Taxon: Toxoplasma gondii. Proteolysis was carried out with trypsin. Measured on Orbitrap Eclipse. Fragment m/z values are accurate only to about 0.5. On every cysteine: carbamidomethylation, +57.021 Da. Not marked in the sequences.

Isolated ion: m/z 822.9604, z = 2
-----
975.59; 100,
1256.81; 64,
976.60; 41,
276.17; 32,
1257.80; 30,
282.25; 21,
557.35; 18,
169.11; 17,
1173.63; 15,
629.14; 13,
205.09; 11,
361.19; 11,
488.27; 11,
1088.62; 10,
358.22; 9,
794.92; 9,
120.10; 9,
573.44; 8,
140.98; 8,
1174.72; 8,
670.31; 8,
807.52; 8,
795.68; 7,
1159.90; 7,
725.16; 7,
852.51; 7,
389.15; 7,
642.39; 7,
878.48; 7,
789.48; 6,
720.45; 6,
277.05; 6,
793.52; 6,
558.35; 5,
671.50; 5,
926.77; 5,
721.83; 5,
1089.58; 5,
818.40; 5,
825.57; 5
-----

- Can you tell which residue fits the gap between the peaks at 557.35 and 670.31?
  They sit 112.96 apart, and that matches leucine or isoleucine (L/I) (residue mass 113.08).

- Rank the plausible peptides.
  - FGALPALPASFPLTSR: high, 99%

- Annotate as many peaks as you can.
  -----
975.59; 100 y9,
1256.81; 64 y12,
976.60; 41 y9 isotope,
276.17; 32 b3,
1257.80; 30 y12 isotope,
282.25; 21 n/a,
557.35; 18 b6,
169.11; 17 n/a,
1173.63; 15 n/a,
629.14; 13 y12++,
205.09; 11 b2,
361.19; 11 a4,
488.27; 11 y9++,
1088.62; 10 y10,
358.22; 9 n/a,
794.92; 9 n/a,
120.10; 9 n/a,
573.44; 8 y5,
140.98; 8 n/a,
1174.72; 8 n/a,
670.31; 8 b7,
807.52; 8 y7,
795.68; 7 n/a,
1159.90; 7 n/a,
725.16; 7 n/a,
852.51; 7 n/a,
389.15; 7 b4,
642.39; 7 a7,
878.48; 7 y8,
789.48; 6 y7-H2O,
720.45; 6 y6,
277.05; 6 n/a,
793.52; 6 n/a,
558.35; 5 b6 isotope,
671.50; 5 n/a,
926.77; 5 n/a,
721.83; 5 n/a,
1089.58; 5 y10 isotope,
818.40; 5 n/a,
825.57; 5 n/a
-----

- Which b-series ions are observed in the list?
  b2, b3, b4, b6 and b7.

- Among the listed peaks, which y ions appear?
  y5, y6, y7, y8, y9, y10 and y12.

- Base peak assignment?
  The identity of the m/z 975.59 peak is y9: the last 9 residues (PASFPLTSR), charge 1+.